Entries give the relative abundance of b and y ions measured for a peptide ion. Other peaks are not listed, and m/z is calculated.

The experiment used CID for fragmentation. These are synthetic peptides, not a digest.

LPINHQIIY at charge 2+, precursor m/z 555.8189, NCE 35
182.081|73 "y_1"
211.144|10 "b_2"
295.165|201 "y_2"
324.228|7 "b_3"
337.187|1 "y_5²⁺"
352.198|79 "b_6²⁺"
394.208|1 "y_6²⁺"
408.249|11 "y_3"
408.740|682 "b_7²⁺"
438.271|9 "b_4"
465.282|999 "b_8²⁺"
499.277|53 "y_8²⁺"
536.308|24 "y_4"
575.330|29 "b_5"
673.367|7 "y_5"
703.389|96 "b_6"
787.410|19 "y_6"
816.473|592 "b_7"
900.494|16 "y_7"
929.557|207 "b_8"
997.547|7 "y_8"

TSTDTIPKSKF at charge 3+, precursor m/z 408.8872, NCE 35
166.086|71 "y_1"
189.087|155 "b_2"
191.110|3 "y_3²⁺"
255.158|2 "y_4²⁺"
290.135|3 "b_3"
294.181|10 "y_2"
303.684|125 "y_5²⁺"
360.226|41 "y_6²⁺"
381.213|10 "y_3"
410.750|8 "y_7²⁺"
422.724|3 "b_8²⁺"
466.240|4 "b_9²⁺"
468.263|105 "y_8²⁺"
506.209|18 "b_5"
518.787|999 "y_9²⁺"
562.303|249 "y_10²⁺"
606.361|135 "y_5"
619.293|4 "b_6"
716.346|1 "b_7"
719.445|7 "y_6"
820.493|10 "y_7"
931.473|1 "b_9"
935.520|1 "y_8"

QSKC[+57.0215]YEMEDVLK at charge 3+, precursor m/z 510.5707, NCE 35
147.113|34 "y_1"
180.136|3 "y_3²⁺"
216.098|58 "b_2"
252.615|7 "b_4²⁺"
260.197|63 "y_2"
302.171|35 "y_5²⁺"
344.193|44 "b_3"
359.265|264 "y_3"
367.691|339 "y_6²⁺"
398.668|167 "b_6²⁺"
432.213|57 "y_7²⁺"
464.189|163 "b_7²⁺"
474.292|392 "y_4"
504.223|220 "b_4"
513.744|11 "y_8²⁺"
528.710|36 "b_8²⁺"
586.223|114 "b_9²⁺"
593.760|30 "y_9²⁺"
603.335|725 "y_5"
635.758|98 "b_10²⁺"
657.807|99 "y_10²⁺"
667.287|20 "b_5"
692.300|303 "b_11²⁺"
701.323|196 "y_11²⁺"
734.375|999 "y_6"
796.329|46 "b_6"
863.418|96 "y_7"
1026.481|9 "y_8"
1056.412|1 "b_8"
1171.439|1 "b_9"

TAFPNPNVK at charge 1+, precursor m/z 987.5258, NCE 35
320.160|3 "b_3"
360.224|12 "y_3"
417.213|5 "b_4"
457.277|510 "y_4"
531.256|17 "b_5"
571.320|53 "y_5"
628.309|9 "b_6"
668.373|999 "y_6"
742.352|26 "b_7"
815.441|306 "y_7"
841.420|188 "b_8"
886.478|20 "y_8"

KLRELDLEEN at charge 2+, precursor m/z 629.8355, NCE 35
242.186|63 "b_2"
262.103|69 "y_2"
320.711|3 "b_5²⁺"
378.224|29 "b_6²⁺"
391.146|35 "y_3"
398.287|52 "b_3"
434.766|67 "b_7²⁺"
499.287|330 "b_8²⁺"
504.230|108 "y_4"
509.246|21 "y_8²⁺"
527.330|76 "b_4"
563.809|999 "b_9²⁺"
565.788|23 "y_9²⁺"
619.257|17 "y_5"
640.414|102 "b_5"
732.341|17 "y_6"
755.441|513 "b_6"
861.384|24 "y_7"
868.525|282 "b_7"
997.568|402 "b_8"
1017.485|58 "y_8"
1126.610|96 "b_9"
1130.569|78 "y_9"

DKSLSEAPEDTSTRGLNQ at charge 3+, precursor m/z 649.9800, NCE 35
244.129|50 "b_2"
261.119|89 "y_2"
266.142|1 "b_5²⁺"
294.167|1 "y_5²⁺"
331.161|3 "b_3"
344.690|4 "y_6²⁺"
366.182|2 "b_7²⁺"
374.203|8 "y_3"
388.206|5 "y_7²⁺"
431.225|24 "y_4"
438.730|15 "y_8²⁺"
444.245|23 "b_4"
479.230|20 "b_9²⁺"
496.244|10 "y_9²⁺"
531.277|8 "b_5"
536.743|27 "b_10²⁺"
560.765|1 "y_10²⁺"
587.267|134 "b_11²⁺"
587.326|134 "y_5"
609.291|120 "y_11²⁺"
630.783|105 "b_12²⁺"
644.810|3 "y_12²⁺"
660.320|35 "b_6"
681.307|22 "b_13²⁺"
688.374|63 "y_6"
709.331|10 "y_13²⁺"
731.357|126 "b_7"
752.847|22 "y_14²⁺"
759.358|248 "b_14²⁺"
775.406|51 "y_7"
787.868|43 "b_15²⁺"
809.389|3 "y_15²⁺"
828.410|1 "b_8"
844.410|999 "b_16²⁺"
852.905|24 "y_16²⁺"
876.453|18 "y_8"
901.432|512 "b_17²⁺"
957.452|23 "b_9"
991.480|9 "y_9"
1072.479|17 "b_10"
1120.523|2 "y_10"
1173.527|6 "b_11"
1217.576|2 "y_11"
1260.559|2 "b_12"
1288.613|1 "y_12"

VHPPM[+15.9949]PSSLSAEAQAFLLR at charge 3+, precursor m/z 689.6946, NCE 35
201.147|15 "y_3²⁺"
216.124|3 "b_4²⁺"
237.135|47 "b_2"
274.681|10 "y_4²⁺"
288.203|318 "y_2"
310.200|12 "y_5²⁺"
334.187|7 "b_3"
338.168|2 "b_6²⁺"
374.229|52 "y_6²⁺"
401.287|509 "y_3"
409.748|66 "y_7²⁺"
425.200|29 "b_8²⁺"
431.240|27 "b_4"
474.269|36 "y_8²⁺"
481.742|71 "b_9²⁺"
509.788|63 "y_9²⁺"
525.258|164 "b_10²⁺"
548.355|899 "y_4"
553.304|136 "y_10²⁺"
560.776|246 "b_11²⁺"
578.276|108 "b_5"
619.393|710 "y_5"
625.298|738 "b_12²⁺"
653.362|52 "y_12²⁺"
660.816|979 "b_13²⁺"
675.328|107 "b_6"
724.846|645 "b_14²⁺"
745.404|100 "y_14²⁺"
747.451|694 "y_6"
760.364|999 "b_15²⁺"
762.360|42 "b_7"
818.488|543 "y_7"
833.898|691 "b_16²⁺"
849.392|58 "b_8"
890.440|739 "b_17²⁺"
915.975|114 "y_17²⁺"
947.531|960 "y_8"
962.476|124 "b_9"
984.504|36 "y_18²⁺"
1018.568|129 "y_9"
1049.508|78 "b_10"
1105.600|74 "y_10"
1120.546|70 "b_11"
1218.684|4 "y_11"
1249.588|42 "b_12"
1305.716|9 "y_12"
1320.625|20 "b_13"
1392.748|2 "y_13"

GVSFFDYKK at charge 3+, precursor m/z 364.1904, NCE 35
138.108|1 "y_2²⁺"
147.113|30 "y_1"
157.097|622 "b_2"
219.639|999 "y_3²⁺"
244.129|41 "b_3"
275.208|19 "y_2"
277.153|8 "y_4²⁺"
350.687|66 "y_5²⁺"
391.198|4 "b_4"
438.271|20 "y_3"
472.729|46 "b_8²⁺"
517.271|7 "y_8²⁺"
538.266|3 "b_5"
553.298|14 "y_4"
653.293|27 "b_6"
700.366|51 "y_5"
816.356|1 "b_7"
847.435|8 "y_6"
944.451|1 "b_8"

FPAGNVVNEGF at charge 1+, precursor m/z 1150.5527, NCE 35
352.150|17 "y_3"
373.187|47 "b_4"
466.193|44 "y_4"
487.230|101 "b_5"
565.262|82 "y_5"
586.298|506 "b_6"
664.330|134 "y_6"
685.367|491 "b_7"
778.373|32 "y_7"
799.410|337 "b_8"
835.394|104 "y_8"
906.432|96 "y_9"
928.452|999 "b_9"
985.474|552 "b_10"
1003.484|309 "y_10"